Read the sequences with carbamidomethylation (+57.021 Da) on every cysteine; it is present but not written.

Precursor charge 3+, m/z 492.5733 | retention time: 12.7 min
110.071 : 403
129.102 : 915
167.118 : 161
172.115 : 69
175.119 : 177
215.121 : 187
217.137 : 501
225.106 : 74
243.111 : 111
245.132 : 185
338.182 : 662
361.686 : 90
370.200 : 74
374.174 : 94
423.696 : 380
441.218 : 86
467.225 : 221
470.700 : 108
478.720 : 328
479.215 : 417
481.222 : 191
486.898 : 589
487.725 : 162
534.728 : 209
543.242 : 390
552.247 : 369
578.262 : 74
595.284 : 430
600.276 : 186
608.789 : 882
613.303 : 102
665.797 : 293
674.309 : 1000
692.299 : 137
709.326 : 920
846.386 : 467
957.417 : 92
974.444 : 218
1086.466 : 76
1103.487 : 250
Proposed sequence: KMIEQHNQEYR
Confidence: 99%
Also possible: nothing close
PTMs: none | Formula: C62H98N20O20S | Monoisotopic mass: 1474.6987 Da | Mass error: -0.4 ppm | Matched intensity: 83% | Bond coverage: 10 of 10 | Observed mass: 1474.698 Da | Order not shown by the fragments: none
Peak labels: [(110.071, "immonium H"), (175.119, "y1"), (217.137, "int. MI-CO"), (243.111, "int. NQ"), (245.132, "int. MI"), (338.182, "y2"), (374.174, "int. MIE"), (423.696, "y6++"), (441.218, "b7++"), (467.225, "y3"), (478.720, "y7-H2O++"), (479.215, "y7-NH3++"), (486.898, "prec-NH3+++"), (487.725, "y7++"), (543.242, "y8-H2O++"), (552.247, "y8++"), (578.262, "y4-NH3"), (595.284, "y4"), (600.276, "y9-NH3++"), (608.789, "y9++"), (613.303, "b5-NH3"), (665.797, "y10-NH3++"), (674.309, "y10++"), (692.299, "y5-NH3"), (709.326, "y5"), (846.386, "y6"), (957.417, "y7-NH3"), (974.444, "y7"), (1086.466, "y8-NH3"), (1103.487, "y8")]

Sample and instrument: Experimental condition: run type: standard. How were the ions fragmented? By HCD. Sample: chemically synthesised peptides.